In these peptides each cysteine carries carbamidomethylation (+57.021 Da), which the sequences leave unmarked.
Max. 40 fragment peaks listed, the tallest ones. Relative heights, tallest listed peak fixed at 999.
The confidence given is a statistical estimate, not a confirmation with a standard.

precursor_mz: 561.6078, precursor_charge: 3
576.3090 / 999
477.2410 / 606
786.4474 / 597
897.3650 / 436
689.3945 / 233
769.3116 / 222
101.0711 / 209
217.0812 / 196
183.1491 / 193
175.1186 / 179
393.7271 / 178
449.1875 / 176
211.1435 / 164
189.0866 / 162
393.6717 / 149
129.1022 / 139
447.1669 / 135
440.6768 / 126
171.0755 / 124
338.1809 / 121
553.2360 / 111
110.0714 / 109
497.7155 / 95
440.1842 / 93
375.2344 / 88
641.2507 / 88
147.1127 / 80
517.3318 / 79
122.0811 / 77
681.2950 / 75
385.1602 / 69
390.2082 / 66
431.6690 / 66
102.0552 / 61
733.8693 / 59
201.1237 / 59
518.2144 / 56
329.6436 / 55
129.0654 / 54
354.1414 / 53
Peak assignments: y1 +R = 175.1186, y3 +QS = 390.2082, y4 +S = 477.2410, y5 +V = 576.3090, y6 +L = 689.3945, y7 +P = 786.4474, y7^2+ = 393.7271, y13^2+ = 733.8693, b2 +TD = 217.0812, b6 = 641.2507, b7 +Q = 769.3116, b7^2+ = 385.1602, b8 +Q = 897.3650, b8^2+ = 449.1875, b9^2+ +P = 497.7155, b8-18^2+ = 440.1842, b8-17^2+ = 440.6768, a2 = 189.0866, int PL-28 = 183.1491, int PL = 211.1435, int SEH = 354.1414, imm(Q) = 101.0711, imm(E) = 102.0552, imm(H) = 110.0714
Proposed peptide: TDSEHAQQPLVSQSR (high)
Molecular formula: C68H111N23O27 | Calculated mass: 1681.8020 Da | Mass error: -0.2 ppm | Intensity explained: 79% | Cleavages seen: 9 of 14 | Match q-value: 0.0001

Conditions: Taxon: Marchantia polymorpha. Recorded for this sample: run type: fraction series; material: thallus with rhizoids; pooled conditions: Tak-1, Tak-2, Mpfer-1, Mpmri-1; extract: strong cation exchange fractionation; fraction: SCX fraction 6. The digesting enzyme was trypsin. Mass spectrometer Q Exactive Plus, fragmentation HCD.